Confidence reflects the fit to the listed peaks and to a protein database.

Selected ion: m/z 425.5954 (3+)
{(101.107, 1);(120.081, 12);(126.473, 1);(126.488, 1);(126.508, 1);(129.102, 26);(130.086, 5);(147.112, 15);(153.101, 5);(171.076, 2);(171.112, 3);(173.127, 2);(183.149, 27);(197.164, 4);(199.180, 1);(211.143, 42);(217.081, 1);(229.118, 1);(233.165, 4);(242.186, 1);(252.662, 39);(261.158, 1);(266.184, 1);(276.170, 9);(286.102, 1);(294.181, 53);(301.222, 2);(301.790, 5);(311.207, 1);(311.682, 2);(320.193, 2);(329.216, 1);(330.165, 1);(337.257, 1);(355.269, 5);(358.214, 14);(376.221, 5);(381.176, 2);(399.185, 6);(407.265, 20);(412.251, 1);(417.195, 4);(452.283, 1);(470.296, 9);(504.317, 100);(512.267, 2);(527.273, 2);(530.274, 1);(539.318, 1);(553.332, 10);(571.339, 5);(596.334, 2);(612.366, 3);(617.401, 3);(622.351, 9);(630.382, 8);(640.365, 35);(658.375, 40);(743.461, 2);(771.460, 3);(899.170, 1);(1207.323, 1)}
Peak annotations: 147.11 = y(1) +K; 294.18 = y(2) +F; 407.27 = y(3) +L; 504.32 = y(4) +P; 252.66 = y(4)^2+; 617.40 = y(5) +I; 242.19 = b(2) +KL; 355.27 = b(3) +L; 470.30 = b(4) +D; 571.34 = b(5) +T; 658.38 = b(6) +S; 771.46 = b(7) +I; 129.10 = y(1)-18; 130.09 = y(1)-17; 276.17 = y(2)-18; 337.26 = b(3)-18; 452.28 = b(4)-18; 553.33 = b(5)-18; 640.37 = b(6)-18; 101.11 = a(1); 630.38 = a(6); 743.46 = a(7); 183.15 = int. IP-28; 211.14 = int. IP; 217.08 = int. DT; 229.12 = int. LD; 233.17 = int. LF-28; 261.16 = int. LF; 330.17 = int. LDT; 358.21 = int. PLF; 417.20 = int. LDTS; 120.08 = imm F
Putative peptide: KLLDTSIPLFK
Confidence in the match: 99%
Modifications: none | Explained intensity: 87%

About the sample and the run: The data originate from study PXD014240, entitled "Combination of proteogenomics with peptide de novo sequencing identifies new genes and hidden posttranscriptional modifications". The biological material was derived from Sordaria macrospora. Sample details: strain: R19027 (wild type); genotype: wild type; genome: PRJNA391581; material: mycelium; time: 7 days; medium: BMM liquid medium; method: trypsin digestion, pH 8. Protein cleavage by trypsin.